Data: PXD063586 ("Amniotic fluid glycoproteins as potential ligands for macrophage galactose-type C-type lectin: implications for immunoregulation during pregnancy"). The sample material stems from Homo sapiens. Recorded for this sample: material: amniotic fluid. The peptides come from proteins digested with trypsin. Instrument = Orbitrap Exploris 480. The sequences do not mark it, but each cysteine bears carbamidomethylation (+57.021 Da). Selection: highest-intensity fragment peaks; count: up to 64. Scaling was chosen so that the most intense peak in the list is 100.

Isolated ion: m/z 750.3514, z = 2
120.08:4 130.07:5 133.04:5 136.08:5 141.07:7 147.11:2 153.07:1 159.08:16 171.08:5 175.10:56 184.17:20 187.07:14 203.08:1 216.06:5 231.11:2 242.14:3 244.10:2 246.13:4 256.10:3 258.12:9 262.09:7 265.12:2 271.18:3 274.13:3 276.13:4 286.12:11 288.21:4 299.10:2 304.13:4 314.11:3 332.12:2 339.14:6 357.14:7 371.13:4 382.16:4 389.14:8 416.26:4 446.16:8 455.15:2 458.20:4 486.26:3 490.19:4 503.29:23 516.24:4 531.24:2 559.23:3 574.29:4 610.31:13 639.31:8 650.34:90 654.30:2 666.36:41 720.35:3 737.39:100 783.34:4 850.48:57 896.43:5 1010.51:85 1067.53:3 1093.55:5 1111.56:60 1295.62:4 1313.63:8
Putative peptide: GEW[+15.9949]TCIAYSQLR (confidence 90%)
Modified residues: oxidation on W3; Theoretical neutral mass: 1498.6875 Da; Precursor error: +0.5 ppm; Share of listed intensity explained: 60%; Cleavages seen: 9 of 11; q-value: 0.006; Precursor neutral mass: 1498.688 Da; Stretches of unproven order: G1-E2, L11-R12
Assignments: 737.39: y_6, 1010.51: y_8, 1111.56: y_9, 850.48: y_7, 666.36: y_5, 503.29: y_4, 159.08: a_2, 187.07: b_2, 286.12: W[+15.9949]T-18 internal, 389.14: b_3, 1313.63: y_10, 133.04: imm C(cam), 1093.55: y_9-18, 136.08: imm Y, 288.21: y_2, 276.13: W[+15.9949]T-28 internal, 304.13: W[+15.9949]T internal, 416.26: y_3, 1295.62: y_10-18, 490.19: b_4, 371.13: b_3-18, 314.11: EW[+15.9949]-18 internal, 271.18: y_2-17, 332.12: EW[+15.9949] internal